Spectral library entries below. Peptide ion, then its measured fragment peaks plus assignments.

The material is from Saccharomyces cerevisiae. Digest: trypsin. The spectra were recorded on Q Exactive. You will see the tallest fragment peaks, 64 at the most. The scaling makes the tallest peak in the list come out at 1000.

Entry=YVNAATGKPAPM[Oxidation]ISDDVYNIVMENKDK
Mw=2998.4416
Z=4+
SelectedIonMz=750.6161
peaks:
1) 214.118 <79> [internal VN]
2) 215.139 <45>
3) 227.076 <142>
4) 230.112 <42> [internal ATG]
5) 235.143 <1000> [a2]
6) 245.093 <43> [internal PM[Oxidation]]
7) 246.155 <62>
8) 254.151 <49>
9) 257.123 <81> [internal NAA]
10) 263.139 <343> [b2]
11) 278.112 <63> [internal YN]
12) 287.167 <63>
13) 318.090 <66> [internal SDD]
14) 358.171 <262> [internal NKD]
15) 377.181 <307> [b3]
16) 390.234 <56> [y3]
17) 448.217 <51> [b4]
18) 504.275 <94> [y4]
19) 619.799 <74>
20) 633.321 <149> [y5]
21) 634.314 <55>
22) 686.357 <64>
23) 715.369 <48>
24) 733.380 <58>
25) 740.856 <76>
26) 764.361 <358> [y6]
27) 782.383 <58>
28) 805.359 <55>
29) 808.601 <58>
30) 863.427 <532> [y7]
31) 918.435 <77>
32) 923.525 <60>
33) 955.457 <56> [b18++]
34) 976.511 <168> [y8]
35) 1013.972 <175> [y17++]
36) 1073.519 <59> [y9-NH3]
37) 1090.557 <271> [y9]
38) 1098.021 <71> [y19++]
39) 1130.519 <62>
40) 1236.600 <59> [y10-NH3]
41) 1253.613 <202> [y10]
42) 1277.641 <65>
43) 1371.705 <58>
44) 1381.631 <55>
45) 1582.736 <72> [y13]
$$$$
Assignment confidence: confident

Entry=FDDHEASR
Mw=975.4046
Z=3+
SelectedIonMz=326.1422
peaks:
1) 70.066 <143>
2) 72.081 <51>
3) 74.061 <56>
4) 84.045 <47> [immonium E-H2O]
5) 84.081 <79>
6) 86.097 <67>
7) 87.056 <12>
8) 88.040 <11> [immonium D]
9) 98.984 <165>
10) 102.055 <33> [immonium E]
11) 103.054 <46>
12) 110.071 <217> [immonium H]
13) 112.087 <31> [immonium R-NH3]
14) 115.087 <20>
15) 120.081 <1000> [immonium F]
16) 126.055 <44>
17) 129.102 <46>
18) 131.081 <32>
19) 136.076 <54>
20) 147.113 <13>
21) 156.076 <20>
22) 158.092 <25> [y1-NH3]
23) 174.992 <75>
24) 175.119 <145> [y1]
25) 185.055 <22>
26) 191.117 <36>
27) 213.153 <38>
28) 217.097 <13>
29) 219.112 <10>
30) 225.098 <63> [internal DH-CO]
31) 237.123 <60>
32) 248.671 <24>
33) 251.000 <12>
34) 253.093 <35> [internal DH]
35) 262.150 <51> [y2]
36) 267.108 <26> [internal HE]
37) 272.171 <193>
38) 285.203 <30>
39) 289.161 <21>
40) 300.148 <180> [y5++]
41) 304.160 <46>
42) 333.188 <119> [y3]
43) 343.997 <22>
44) 348.655 <23> [y6-H2O++]
45) 350.108 <36>
46) 356.239 <10>
47) 357.662 <48> [y6++]
48) 368.120 <38> [internal DDH]
49) 375.661 <12>
50) 406.170 <75> [y7-H2O++]
51) 406.666 <24>
52) 415.174 <115> [y7++]
53) 433.203 <54>
54) 444.219 <30> [y4-H2O]
55) 451.230 <42>
56) 458.270 <10>
57) 462.230 <246> [y4]
58) 522.265 <33>
59) 551.280 <26>
60) 593.299 <22>
61) 599.287 <33> [y5]
$$$$
Assignment confidence: confident

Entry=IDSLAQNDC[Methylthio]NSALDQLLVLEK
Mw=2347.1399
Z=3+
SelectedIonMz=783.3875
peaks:
1) 169.133 <107>
2) 173.128 <117>
3) 183.112 <92>
4) 185.128 <39> [internal LA]
5) 197.128 <60>
6) 200.102 <101> [internal AQ]
7) 201.123 <232> [a2]
8) 202.082 <67> [internal NS]
9) 213.159 <115> [internal LV]
10) 215.138 <66> [internal LE-CO]
11) 226.082 <40>
12) 227.175 <105> [internal LL]
13) 229.118 <389> [b2]
14) 230.076 <105> [internal ND]
15) 233.131 <136>
16) 243.134 <96> [internal LE]
17) 244.092 <217> [internal DQ]
18) 258.144 <211> [y2-H2O]
19) 261.126 <90>
20) 276.155 <233> [y2]
21) 298.139 <353> [b3-H2O]
22) 300.155 <65> [internal ALD]
23) 316.150 <400> [b3]
24) 326.243 <90> [internal LLV]
25) 357.177 <321> [internal LDQ]
26) 369.176 <102>
27) 383.227 <169>
28) 387.187 <341> [internal DSLA]
29) 389.239 <671> [y3]
30) 401.238 <73>
31) 411.222 <160> [b4-H2O]
32) 429.170 <57> [internal AQND]
33) 470.258 <170> [internal LDQL]
34) 488.307 <604> [y4]
35) 500.271 <137> [b5]
36) 515.245 <89>
37) 562.136 <78>
38) 569.328 <134>
39) 595.232 <150>
40) 601.392 <571> [y5]
41) 604.239 <67>
42) 611.302 <64> [b6-NH3]
43) 628.330 <168> [b6]
44) 631.251 <39>
45) 682.413 <91>
46) 691.179 <39>
47) 714.475 <344> [y6]
48) 742.374 <87> [b7]
49) 761.241 <77>
50) 779.247 <93>
51) 825.507 <160> [y7-NH3]
52) 842.534 <315> [y7]
53) 857.397 <118> [b8]
54) 940.530 <75> [y8-NH3]
55) 957.558 <1000> [y8]
56) 1006.399 <79> [b9]
57) 1007.367 <84>
58) 1070.646 <634> [y9]
59) 1141.676 <147> [y10]
60) 1142.684 <148> [y10 iso1]
61) 1189.455 <141> [b11-H2O]
62) 1228.709 <142> [y11]
63) 1261.492 <75> [b12-NH3]
64) 1278.498 <115> [b12]
$$$$
Assignment confidence: confident

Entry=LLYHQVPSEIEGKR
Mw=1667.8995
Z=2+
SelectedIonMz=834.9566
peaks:
1) 158.964 <59>
2) 175.119 <229> [y1]
3) 227.176 <86> [b2]
4) 239.113 <118>
5) 266.124 <114> [internal HQ]
6) 267.107 <422>
7) 273.134 <95> [internal YH-CO]
8) 301.126 <98> [internal YH]
9) 306.121 <57>
10) 360.235 <107> [y3]
11) 365.194 <62> [internal HQV]
12) 368.154 <60>
13) 499.297 <72> [a4]
14) 527.301 <64> [b4]
15) 544.321 <85>
16) 559.286 <257>
17) 640.337 <102> [y11++]
18) 655.353 <290> [b5]
19) 754.420 <266> [b6]
20) 915.485 <1000> [y8]
21) 1014.549 <428> [y9]
22) 1142.607 <417> [y10]
23) 1300.607 <211>
24) 1401.661 <390>
25) 1530.695 <93>
$$$$
Assignment confidence: confident

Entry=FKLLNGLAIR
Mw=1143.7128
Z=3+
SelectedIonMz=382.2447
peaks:
1) 84.081 <190> [immonium K-NH3]
2) 86.097 <1000> [immonium L/I]
3) 87.056 <23> [immonium N]
4) 89.060 <19>
5) 99.043 <23>
6) 104.053 <191>
7) 113.060 <24>
8) 120.081 <387> [immonium F]
9) 125.071 <29>
10) 129.102 <284>
11) 130.086 <34>
12) 136.075 <123>
13) 143.118 <68>
14) 147.112 <38>
15) 149.074 <25>
16) 157.133 <96> [internal LA-CO]
17) 158.091 <31> [y1-NH3]
18) 175.119 <291> [y1]
19) 180.123 <21> [y3++]
20) 183.014 <28>
21) 185.128 <39> [internal LA]
22) 196.445 <19>
23) 197.164 <26>
24) 198.991 <109>
25) 199.179 <67> [internal LL-CO]
26) 227.175 <35> [internal LL]
27) 246.181 <65>
28) 260.105 <66>
29) 271.177 <67> [y2-NH3]
30) 276.170 <42> [b2]
31) 288.203 <261> [y2]
32) 316.148 <26>
33) 323.184 <30>
34) 324.202 <25>
35) 327.206 <68>
36) 342.213 <41> [y3-NH3]
37) 359.239 <980> [y3]
38) 371.238 <63>
39) 389.254 <27> [b3]
40) 393.250 <26>
41) 430.208 <28>
42) 457.319 <27>
43) 472.322 <104> [y4]
44) 506.328 <30>
45) 529.346 <135> [y5]
46) 543.291 <35>
47) 617.366 <70>
48) 634.392 <39>
49) 656.378 <27> [b6-NH3]
50) 673.404 <32> [b6]
$$$$
Assignment confidence: confident